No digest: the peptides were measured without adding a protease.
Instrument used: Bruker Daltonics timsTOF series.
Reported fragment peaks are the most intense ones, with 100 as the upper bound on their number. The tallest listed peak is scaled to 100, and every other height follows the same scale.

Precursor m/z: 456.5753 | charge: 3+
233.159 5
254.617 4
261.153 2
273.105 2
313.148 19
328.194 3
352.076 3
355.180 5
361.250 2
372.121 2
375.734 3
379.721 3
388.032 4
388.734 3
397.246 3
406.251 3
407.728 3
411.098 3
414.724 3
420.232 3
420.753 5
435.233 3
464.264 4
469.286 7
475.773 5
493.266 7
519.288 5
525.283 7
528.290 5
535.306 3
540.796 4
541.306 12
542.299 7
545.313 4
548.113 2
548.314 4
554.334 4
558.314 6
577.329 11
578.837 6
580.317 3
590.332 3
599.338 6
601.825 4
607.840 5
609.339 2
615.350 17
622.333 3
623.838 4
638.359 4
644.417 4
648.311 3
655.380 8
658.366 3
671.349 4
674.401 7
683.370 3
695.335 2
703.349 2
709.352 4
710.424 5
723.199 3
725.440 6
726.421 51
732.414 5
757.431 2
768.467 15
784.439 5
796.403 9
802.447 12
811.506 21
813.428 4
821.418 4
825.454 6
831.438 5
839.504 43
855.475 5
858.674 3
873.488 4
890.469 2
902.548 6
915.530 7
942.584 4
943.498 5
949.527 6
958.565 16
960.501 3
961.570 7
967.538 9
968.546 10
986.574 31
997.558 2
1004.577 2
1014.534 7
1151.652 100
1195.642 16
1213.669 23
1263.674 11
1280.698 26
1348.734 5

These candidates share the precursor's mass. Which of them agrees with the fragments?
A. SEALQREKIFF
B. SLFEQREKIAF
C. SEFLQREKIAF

(A)
The matched b and y ions number 11 for A, 3 for B and 5 for C.

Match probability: 99%
Interpreted peaks:
- y2, 313.148
- y6++, 420.232
- int ALQR, 469.286
- y7-NH3++, 475.773
- b9-H2O++, 519.288
- b9++, 528.290
- y8++, 540.796
- int QREK, 542.299
- y4, 554.334
- b10++, 601.825
- y5, 683.370
- b7-H2O, 796.403
- y6, 839.504
- y7-H2O, 949.527
- y7, 967.538
- y7 13C, 968.546
- y9, 1151.652
- y10-NH3, 1263.674
- y10, 1280.698